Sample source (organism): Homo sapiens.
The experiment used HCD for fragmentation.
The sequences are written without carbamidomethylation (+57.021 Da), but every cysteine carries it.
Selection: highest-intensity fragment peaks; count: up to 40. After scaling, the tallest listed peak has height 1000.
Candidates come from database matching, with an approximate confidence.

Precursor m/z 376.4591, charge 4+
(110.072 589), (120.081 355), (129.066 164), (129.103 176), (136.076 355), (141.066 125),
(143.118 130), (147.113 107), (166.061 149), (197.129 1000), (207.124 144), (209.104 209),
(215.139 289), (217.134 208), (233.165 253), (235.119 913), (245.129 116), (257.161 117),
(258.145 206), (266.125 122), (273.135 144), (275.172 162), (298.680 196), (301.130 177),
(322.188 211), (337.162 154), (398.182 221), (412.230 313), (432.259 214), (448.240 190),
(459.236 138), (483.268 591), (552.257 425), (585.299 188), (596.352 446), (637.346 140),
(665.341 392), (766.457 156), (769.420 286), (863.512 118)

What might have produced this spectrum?
ELPHYPGLLAHQK (high)

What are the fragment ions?
110.072 imm. H | 129.103 y1-H2O | 136.076 imm. Y | 147.113 y1 | 215.139 a2 | 257.161 y2-H2O | 258.145 y2-NH3 | 275.172 y2 | 298.680 y5(2+) | 322.188 internal-LAH | 337.162 internal-AHQ | 398.182 internal-PHY | 412.230 y3 | 432.259 y8(2+) | 459.236 b4-H2O | 483.268 y4 | 552.257 internal-PHYPG | 596.352 y5 | 665.341 internal-PHYPGL | 766.457 y7 | 863.512 y8

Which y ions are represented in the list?
y1, y2, y3, y4, y5, y7 and y8.

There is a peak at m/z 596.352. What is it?
mz=596.352; ion=y5; description=the last 5 residues (LAHQK), charge 1+

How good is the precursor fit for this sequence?
Calculated m/z 376.4583 implies an error of +2.1 ppm.